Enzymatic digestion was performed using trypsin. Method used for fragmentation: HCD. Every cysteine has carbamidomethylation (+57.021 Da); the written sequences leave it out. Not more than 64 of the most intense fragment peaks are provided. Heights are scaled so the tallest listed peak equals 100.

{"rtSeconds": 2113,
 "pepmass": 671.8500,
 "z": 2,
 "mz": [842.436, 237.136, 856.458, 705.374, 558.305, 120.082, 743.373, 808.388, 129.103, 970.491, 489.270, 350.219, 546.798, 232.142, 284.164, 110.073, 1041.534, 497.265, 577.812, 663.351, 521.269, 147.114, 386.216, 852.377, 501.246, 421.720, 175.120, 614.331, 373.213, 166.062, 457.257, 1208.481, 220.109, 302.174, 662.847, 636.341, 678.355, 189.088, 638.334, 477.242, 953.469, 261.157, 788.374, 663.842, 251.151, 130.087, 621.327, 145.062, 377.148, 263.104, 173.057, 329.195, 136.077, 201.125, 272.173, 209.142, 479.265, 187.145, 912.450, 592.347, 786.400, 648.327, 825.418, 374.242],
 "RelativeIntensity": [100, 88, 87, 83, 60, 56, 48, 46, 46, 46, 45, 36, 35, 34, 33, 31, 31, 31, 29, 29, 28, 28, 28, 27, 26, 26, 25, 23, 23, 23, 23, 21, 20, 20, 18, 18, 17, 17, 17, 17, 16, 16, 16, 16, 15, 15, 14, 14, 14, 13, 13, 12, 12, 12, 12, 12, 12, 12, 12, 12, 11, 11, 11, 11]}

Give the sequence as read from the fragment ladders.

The precursor m/z of 671.8500 at charge 2+ translates to a neutral mass of 1341.685 Da.

y series from the C-terminal end, starting value H2O + H+ (19.018):
y1 175.120: +156.102 = R
y2 232.142: +57.022 = G
y3 329.195: +97.053 = P
y4 386.216: +57.021 = G
y5 457.257: +71.041 = A
y6 558.305: +101.048 = T
y7 705.374: +147.069 = F
y8 842.436: +137.062 = H
y9 970.491: +128.055 = Q
y10 1041.534: +71.043 = A
Final y -> MH+: 301.16 = an unread stretch

We read the b series from the N-terminus, starting from a proton (1.007):
b2 189.088: +188.081 = a gap, perhaps G + M, or S + T
b3 302.174: +113.086 = L/I
b4 373.213: +71.039 = A
b6 638.334: +265.121 = a gap, perhaps H + Q

The steps fix <188.081>LAQHFTAGPGR, where a mass stands for residues that they leave open. Leu and Ile weigh the same, so both are written L.

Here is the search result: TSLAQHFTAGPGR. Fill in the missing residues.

188.081: TS, 188.080 by calculation
Whole peptide: calculated 1341.679 Da, measured 1341.685.

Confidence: 0.99
Annotated peaks: 110.073 is immonium H, 120.082 is immonium F, 175.120 is y1, 189.088 is b2, 201.125 is internal-SL, 232.142 is y2, 284.164 is b3-H2O, 302.174 is b3, 329.195 is y3, 373.213 is b4, 386.216 is y4, 421.720 is y8^2, 457.257 is y5, 477.242 is y9-NH3^2, 521.269 is y10^2, 558.305 is y6, 577.812 is y11^2, 621.327 is y12^2, 638.334 is b6, 662.847 is precursor-H2O^2, 663.351 is precursor-H2O^2 M+1, 705.374 is y7, 825.418 is y8-NH3, 842.436 is y8, 953.469 is y9-NH3, 970.491 is y9, 1041.534 is y10